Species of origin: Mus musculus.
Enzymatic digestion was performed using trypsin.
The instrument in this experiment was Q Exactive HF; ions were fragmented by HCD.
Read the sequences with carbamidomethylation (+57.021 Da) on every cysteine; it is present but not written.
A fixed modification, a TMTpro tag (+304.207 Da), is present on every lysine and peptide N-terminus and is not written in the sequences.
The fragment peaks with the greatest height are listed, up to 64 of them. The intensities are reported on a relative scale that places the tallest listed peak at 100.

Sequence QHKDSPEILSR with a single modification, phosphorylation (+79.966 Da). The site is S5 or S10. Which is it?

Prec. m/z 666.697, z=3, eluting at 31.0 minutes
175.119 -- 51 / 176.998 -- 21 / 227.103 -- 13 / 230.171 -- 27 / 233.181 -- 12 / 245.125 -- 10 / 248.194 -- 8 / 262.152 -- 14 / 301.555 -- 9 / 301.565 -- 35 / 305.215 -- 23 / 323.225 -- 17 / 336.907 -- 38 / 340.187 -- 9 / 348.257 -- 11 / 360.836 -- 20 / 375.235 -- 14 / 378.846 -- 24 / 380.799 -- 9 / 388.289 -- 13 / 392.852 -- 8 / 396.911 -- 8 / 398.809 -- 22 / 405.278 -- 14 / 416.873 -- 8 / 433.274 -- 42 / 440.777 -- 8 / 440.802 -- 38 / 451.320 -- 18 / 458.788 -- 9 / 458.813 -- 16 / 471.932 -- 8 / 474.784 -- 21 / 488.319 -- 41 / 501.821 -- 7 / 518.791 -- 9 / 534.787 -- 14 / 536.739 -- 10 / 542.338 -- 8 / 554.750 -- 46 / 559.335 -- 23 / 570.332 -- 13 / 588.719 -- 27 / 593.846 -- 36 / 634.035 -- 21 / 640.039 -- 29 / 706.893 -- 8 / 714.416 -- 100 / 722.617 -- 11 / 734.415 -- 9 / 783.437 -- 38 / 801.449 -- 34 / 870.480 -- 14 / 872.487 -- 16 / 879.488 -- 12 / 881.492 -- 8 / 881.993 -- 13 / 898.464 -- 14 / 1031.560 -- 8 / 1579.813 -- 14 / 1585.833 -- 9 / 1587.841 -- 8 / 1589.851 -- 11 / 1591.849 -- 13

Site assignment: S5 (QHKDS[Phospho]PEILSR). Agreement with y3 at 375.235, y4 at 488.319 and y6 at 714.416 is found for S5 but not for S10.

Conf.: 0.99
Identified fragments: 175.12 y1; 245.13 y2-NH3; 262.15 y2; 305.22 cleaved tag; 340.19 internal PEI; 375.24 y3; 405.28 a1; 433.27 b1; 488.32 y4; 501.82 b3^2; 542.34 a2; 559.34 b4^2; 570.33 b2; 593.85 b5-H3PO4^2; 634.04 prec-H3PO4^3; 706.89 b7-H3PO4^2; 714.42 y6; 734.42 y10-H3PO4^2; 783.44 y7-H3PO4; 898.46 y8-H3PO4